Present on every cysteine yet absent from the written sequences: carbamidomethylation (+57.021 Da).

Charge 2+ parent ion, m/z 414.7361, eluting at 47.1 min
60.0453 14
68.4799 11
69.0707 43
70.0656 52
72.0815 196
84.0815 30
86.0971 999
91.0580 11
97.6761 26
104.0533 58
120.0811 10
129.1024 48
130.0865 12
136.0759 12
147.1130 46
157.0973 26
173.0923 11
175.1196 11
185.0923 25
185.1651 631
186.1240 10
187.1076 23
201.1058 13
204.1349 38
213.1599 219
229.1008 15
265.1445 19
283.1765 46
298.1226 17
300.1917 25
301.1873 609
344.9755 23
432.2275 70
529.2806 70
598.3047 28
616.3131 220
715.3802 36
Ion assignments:
mz,ion
86.10,imm(L/I)
185.17,a(2)
301.19,y(3)
616.31,y(6)
213.16,b(2)
72.08,imm(V)
432.23,y(4)
529.28,y(5)
104.05,imm(M)
70.07,imm(P)
129.10,y(1)-H2O
147.11,y(1)
283.18,y(3)-H2O
204.13,y(2)
715.38,y(7)
84.08,imm(K-NH3)
598.30,y(6)-H2O
157.10,int. SP-CO
185.09,int. SP
300.19,b(3)
187.11,y(2)-NH3
265.14,y(5)²⁺
229.10,int. PM
60.05,imm(S)
201.11,int. PM-CO
130.09,y(1)-NH3
186.12,y(2)-H2O
Proposed peptide: IVSPMPGK 0.99
PTMs: none
Calculated mass: 827.4575 Da
Backbone bonds with an ion: 7 of 7
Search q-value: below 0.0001
Source protein: Methylcrotonoyl-coa carboxylase biotinylated subunitprotein-like protein (LtaPh_3136200, A0A640KPA4)
Position in protein: 664-671
Residues whose order the peaks leave open: none

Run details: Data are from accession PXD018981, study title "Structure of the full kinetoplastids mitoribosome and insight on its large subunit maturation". Species in the dataset: Leishmania tarentolae and Trypanosoma cruzi cruzi. Enzymatic digestion was performed using trypsin. Acquisition details: instrument Q Exactive, fragmentation HCD.